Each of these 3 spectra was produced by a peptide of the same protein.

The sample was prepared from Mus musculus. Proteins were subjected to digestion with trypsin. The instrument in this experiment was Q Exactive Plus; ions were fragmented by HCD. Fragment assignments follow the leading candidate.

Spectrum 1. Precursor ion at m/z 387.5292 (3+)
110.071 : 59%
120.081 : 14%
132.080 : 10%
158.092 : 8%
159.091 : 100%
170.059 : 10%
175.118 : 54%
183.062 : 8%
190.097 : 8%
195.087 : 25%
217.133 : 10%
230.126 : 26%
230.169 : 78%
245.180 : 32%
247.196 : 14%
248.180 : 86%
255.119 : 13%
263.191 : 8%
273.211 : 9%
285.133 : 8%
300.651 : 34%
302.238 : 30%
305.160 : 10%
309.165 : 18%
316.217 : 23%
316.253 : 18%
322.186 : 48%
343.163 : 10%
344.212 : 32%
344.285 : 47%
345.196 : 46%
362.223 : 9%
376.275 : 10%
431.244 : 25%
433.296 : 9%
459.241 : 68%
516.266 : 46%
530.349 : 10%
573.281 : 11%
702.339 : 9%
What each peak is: 175.118 y1, 322.186 y2, 230.126 y3^2, 516.266 y4, 345.196 b1, 459.241 b2, 702.339 b4, 158.092 y1-NH3, 305.160 y2-NH3, 343.163 y5-NH3^2, 431.244 a2, 195.087 internal-GH, 285.133 internal-HF, 110.071 immonium H, 120.081 immonium F, 159.091 immonium W, 230.169 cleaved tag
Proposed sequence: [TMT6plex]-DNWGHFR
Match probability: 0.99

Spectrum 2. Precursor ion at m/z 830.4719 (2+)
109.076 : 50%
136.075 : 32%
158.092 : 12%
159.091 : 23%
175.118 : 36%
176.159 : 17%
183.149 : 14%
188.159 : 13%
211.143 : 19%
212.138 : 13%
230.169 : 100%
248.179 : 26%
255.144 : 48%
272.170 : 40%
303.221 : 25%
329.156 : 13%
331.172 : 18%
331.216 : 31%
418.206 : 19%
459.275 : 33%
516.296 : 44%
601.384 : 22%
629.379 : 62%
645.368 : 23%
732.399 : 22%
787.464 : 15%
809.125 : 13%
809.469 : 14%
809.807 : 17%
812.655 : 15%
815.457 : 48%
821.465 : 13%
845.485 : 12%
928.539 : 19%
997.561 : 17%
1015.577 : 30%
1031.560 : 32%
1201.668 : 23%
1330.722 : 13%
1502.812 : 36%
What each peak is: 175.118 y1, 272.170 y2, 645.368 y5, 732.399 y6, 845.485 y7, 1031.560 y8, 1201.668 y10, 331.216 b1, 459.275 b2, 516.296 b3, 629.379 b4, 815.457 b5, 928.539 b6, 1015.577 b7, 158.092 y1-NH3, 255.144 y2-NH3, 418.206 y3-NH3, 997.561 b7-H2O, 303.221 a1, 601.384 a4, 787.464 a5, 821.465 parent-H2O^2, 183.149 internal-PL-CO, 211.143 internal-PL, 136.075 immonium Y, 159.091 immonium W, 230.169 cleaved tag
Proposed sequence: [TMT6plex]-TQGIWLSPLYPR
Match probability: 0.99

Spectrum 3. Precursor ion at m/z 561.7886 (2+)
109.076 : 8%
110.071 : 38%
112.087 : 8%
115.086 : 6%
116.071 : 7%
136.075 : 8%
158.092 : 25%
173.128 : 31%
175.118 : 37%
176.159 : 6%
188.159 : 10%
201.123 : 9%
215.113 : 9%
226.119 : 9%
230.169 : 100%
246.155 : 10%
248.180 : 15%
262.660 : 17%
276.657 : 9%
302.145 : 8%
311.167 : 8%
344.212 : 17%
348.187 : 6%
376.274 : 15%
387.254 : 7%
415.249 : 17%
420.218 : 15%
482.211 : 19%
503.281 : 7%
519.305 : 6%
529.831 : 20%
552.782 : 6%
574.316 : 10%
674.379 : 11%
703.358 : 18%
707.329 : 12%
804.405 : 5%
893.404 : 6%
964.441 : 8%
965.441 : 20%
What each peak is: 175.118 y1, 420.218 y4, 707.329 y7, 503.281 b2, 574.316 b3, 703.358 b4, 804.405 b5, 158.092 y1-NH3, 215.113 y2-NH3, 302.145 y3-NH3, 552.782 parent-H2O^2, 112.087 immonium R-NH3, 230.169 cleaved tag
Proposed sequence: [TMT6plex]-WSAETSGR
Match probability: 0.99

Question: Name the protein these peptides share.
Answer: Tyrosyl-DNA phosphodiesterase 1 (Tdp1, Q8BJ37).

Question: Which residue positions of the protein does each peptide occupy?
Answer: TQGIWLSPLYPR (294-305), DNWGHFR (369-375), WSAETSGR (481-488).

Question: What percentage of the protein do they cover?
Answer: The sequence coverage is 27 of 609 residues, equal to 4%.